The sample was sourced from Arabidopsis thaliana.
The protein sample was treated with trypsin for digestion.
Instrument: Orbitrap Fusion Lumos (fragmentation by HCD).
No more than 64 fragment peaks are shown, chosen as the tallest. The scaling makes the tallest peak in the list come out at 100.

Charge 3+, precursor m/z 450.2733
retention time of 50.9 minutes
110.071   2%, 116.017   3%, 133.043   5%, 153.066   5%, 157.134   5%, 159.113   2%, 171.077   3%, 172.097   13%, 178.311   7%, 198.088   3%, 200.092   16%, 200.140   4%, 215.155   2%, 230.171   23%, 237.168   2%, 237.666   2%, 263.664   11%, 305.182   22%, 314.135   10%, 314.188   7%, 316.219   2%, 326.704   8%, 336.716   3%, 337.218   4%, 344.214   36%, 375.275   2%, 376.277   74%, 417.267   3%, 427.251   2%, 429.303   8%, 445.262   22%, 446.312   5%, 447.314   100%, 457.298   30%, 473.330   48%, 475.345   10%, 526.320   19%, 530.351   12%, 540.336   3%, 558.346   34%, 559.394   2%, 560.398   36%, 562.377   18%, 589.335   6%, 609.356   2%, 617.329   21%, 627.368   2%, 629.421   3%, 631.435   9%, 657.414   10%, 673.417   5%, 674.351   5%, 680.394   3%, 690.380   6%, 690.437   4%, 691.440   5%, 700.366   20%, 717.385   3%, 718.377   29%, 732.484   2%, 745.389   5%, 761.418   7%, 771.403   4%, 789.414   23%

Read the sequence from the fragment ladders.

From precursor m/z 450.2733 and charge 3+, the neutral mass comes to 1347.798 Da.

y series, read from the C-terminus, beginning at water plus a proton (19.018):
y1 376.277: +357.259 = K(+229.16)
y2 447.314: +71.037 = A
y3 560.398: +113.084 = L/I
y4 631.435: +71.037 = A
y5 732.484: +101.049 = T
Spacing between the final y ion and MH+: 616.32 = a gap that this step does not resolve

Here is the b series, read from the N-terminus and starting from a proton (1.007):
b1 344.214: +343.207 = N with the terminal +229.16
b2 457.298: +113.084 = L/I
b3 617.329: +160.031 = C(+57.02)
b4 718.377: +101.048 = T
b5 789.414: +71.037 = A
Delta (MH+ - H2O - last b): 541.38 = a gap that this step does not resolve

Matched to [TMT6plex]-NLC[Carbamidomethyl]TAIAK[TMT6plex], 1347.795 Da calc. These steps cannot tell L from I.

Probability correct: 99%
Marked peaks:
447.314  y_2
376.277  y_1
560.398  y_3
344.214  b_1
457.298  b_2
718.377  b_4
230.171  whole tag
789.414  b_5
617.329  b_3
700.366  b_4-H2O
631.435  y_4
429.303  a_2
761.418  a_5
589.335  a_3
690.380  a_4
133.043  imm C(cam)
771.403  b_5-H2O
316.219  y_4++
732.484  y_5
Probable second peptide in the scan: [TMT6plex]-AGSLVQSVK[TMT6plex] (3+), giving b_3 445.262, y_2 475.345, b_4 558.346, y_3 562.377, b_5 657.414, y_4 690.437